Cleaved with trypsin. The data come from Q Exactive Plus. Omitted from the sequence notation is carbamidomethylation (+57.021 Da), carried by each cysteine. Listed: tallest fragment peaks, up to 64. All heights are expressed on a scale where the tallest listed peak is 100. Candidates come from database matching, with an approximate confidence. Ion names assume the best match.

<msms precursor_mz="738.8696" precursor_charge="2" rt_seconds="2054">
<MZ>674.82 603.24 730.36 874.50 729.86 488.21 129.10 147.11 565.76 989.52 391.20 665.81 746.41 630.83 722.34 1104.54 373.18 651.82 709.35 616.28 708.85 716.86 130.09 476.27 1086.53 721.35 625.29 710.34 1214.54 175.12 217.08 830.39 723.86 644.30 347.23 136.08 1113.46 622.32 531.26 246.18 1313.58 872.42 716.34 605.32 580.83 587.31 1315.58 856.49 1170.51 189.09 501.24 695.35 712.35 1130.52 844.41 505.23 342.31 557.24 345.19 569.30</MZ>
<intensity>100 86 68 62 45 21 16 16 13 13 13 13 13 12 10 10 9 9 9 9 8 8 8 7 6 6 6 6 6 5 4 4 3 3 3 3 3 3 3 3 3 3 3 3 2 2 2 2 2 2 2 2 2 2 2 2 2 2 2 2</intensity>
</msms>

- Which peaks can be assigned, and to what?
  129.10 [y1-H2O+], 130.09 [y1-NH3+], 147.11 [y1+], 189.09 [a2+], 217.08 [b2+], 246.18 [y2+], 345.19 [a3+], 347.23 [y3+], 373.18 [b3+], 476.27 [y4+], 488.21 [b4+], 501.24 [b8++], 557.24 [b9-NH3++], 565.76 [b9++], 587.31 [y5-H2O+], 603.24 [b5+], 605.32 [y5+], 616.28 [b10++], 622.32 [y10-NH3++], 630.83 [y10++], 665.81 [b11++], 695.35 [y11++], 729.86 [precursor-H2O++], 730.36 [precursor-NH3++], 856.49 [y7-H2O+], 872.42 [b7+], 874.50 [y7+], 989.52 [y8+], 1086.53 [y9-H2O+], 1104.54 [y9+], 1130.52 [b9+]

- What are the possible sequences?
  SERDDLREETVK (99%)

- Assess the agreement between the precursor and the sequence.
  Error +2.1 ppm vs. calculated m/z 738.8681.

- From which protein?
  Isoform 2 of Leucine-rich repeat flightless-interacting protein 1 (Lrrfip1, Q3UZ39-2), residues 410 to 421 (other genes whose proteins hold it: 3).